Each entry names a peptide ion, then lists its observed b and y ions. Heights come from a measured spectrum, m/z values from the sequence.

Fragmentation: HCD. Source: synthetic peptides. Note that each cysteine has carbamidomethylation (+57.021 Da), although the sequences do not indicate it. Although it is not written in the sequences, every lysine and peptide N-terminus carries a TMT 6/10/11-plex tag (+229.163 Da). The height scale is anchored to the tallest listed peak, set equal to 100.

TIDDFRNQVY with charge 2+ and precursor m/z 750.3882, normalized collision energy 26
182.08 1 y1
281.15 1 y2
331.22 6 b1
444.30 4 b2
489.27 5 b6²⁺
546.29 7 b7²⁺
559.33 25 b3
610.32 16 b8²⁺
659.85 32 b9²⁺
674.36 92 b4
821.42 6 b5
826.42 100 y6
941.45 26 y7
977.53 2 b6
1056.47 5 y8
1169.56 8 y9

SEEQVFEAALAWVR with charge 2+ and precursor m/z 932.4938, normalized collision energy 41
175.12 79 y1
274.19 12 y2
317.20 32 b1
446.24 45 b2
460.27 14 y3
531.30 14 y4
575.29 66 b3
644.39 9 y5
703.35 100 b4
715.42 10 y6
786.46 41 y7
802.41 96 b5
915.50 12 y8
949.48 26 b6
1062.57 25 y9
1078.53 31 b7
1149.56 25 b8
1161.64 14 y10
1220.60 25 b9
1289.70 14 y11
1333.68 7 b10
1404.72 4 b11
1418.74 11 y12
1547.79 5 y13

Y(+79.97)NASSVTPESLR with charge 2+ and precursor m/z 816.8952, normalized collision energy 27
175.12 65 y1
288.20 14 y2
375.24 77 y3
473.20 27 b1
587.24 23 b2
601.33 100 y5
658.28 30 b3
702.38 67 y6
832.34 14 b5
888.48 23 y8
931.41 28 b6
975.51 22 y9
1032.46 43 b7
1046.55 10 y10
1160.59 14 y11
1258.56 27 b9

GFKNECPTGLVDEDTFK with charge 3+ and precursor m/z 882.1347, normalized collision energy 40
287.19 18 b1
370.21 1 y4²⁺
376.28 83 y1
396.26 8 b3²⁺
434.26 15 b2
453.28 18 b4²⁺
517.81 64 b5²⁺
523.34 49 y2
597.82 100 b6²⁺
598.32 36 y8²⁺
624.39 91 y3
646.35 11 b7²⁺
696.87 47 b8²⁺
725.38 98 b9²⁺
725.89 45 y11²⁺
739.42 35 y4
781.92 24 b10²⁺
791.52 11 b3
831.46 8 b11²⁺
868.46 45 y5
888.97 14 b12²⁺
905.56 19 b4
983.49 60 y6
1011.01 8 b14²⁺
1034.60 27 b5
1082.56 35 y7
1194.63 20 b6
1195.64 15 y8
1252.66 20 y9
1353.71 7 y10
1392.73 3 b8
1449.76 7 b9
1450.76 14 y11
1610.79 2 y12

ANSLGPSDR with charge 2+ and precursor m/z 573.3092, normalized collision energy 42
175.12 100 y1
301.21 17 b1
377.18 3 y3
415.25 11 b2
502.28 44 b3
531.25 12 y5
615.37 22 b4
644.34 6 y6
672.39 38 b5
731.37 6 y7
845.41 10 y8
971.50 16 b8

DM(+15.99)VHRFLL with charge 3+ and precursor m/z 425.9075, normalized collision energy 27
132.10 55 y1
245.19 12 y2
343.21 53 y5²⁺
345.20 56 b1
364.68 10 b4²⁺
392.75 7 y6²⁺
442.73 64 b5²⁺
466.26 9 y7²⁺
492.23 45 b2
516.27 78 b6²⁺
548.36 55 y4
572.81 100 b7²⁺
591.30 18 b3
685.41 71 y5
784.48 5 y6

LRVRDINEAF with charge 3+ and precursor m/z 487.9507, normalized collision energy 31
166.09 88 y1
237.12 13 y2
250.18 4 b2²⁺
377.77 9 b4²⁺
435.28 43 b5²⁺
491.82 6 b6²⁺
548.84 32 b7²⁺
613.36 100 b8²⁺
648.88 32 b9²⁺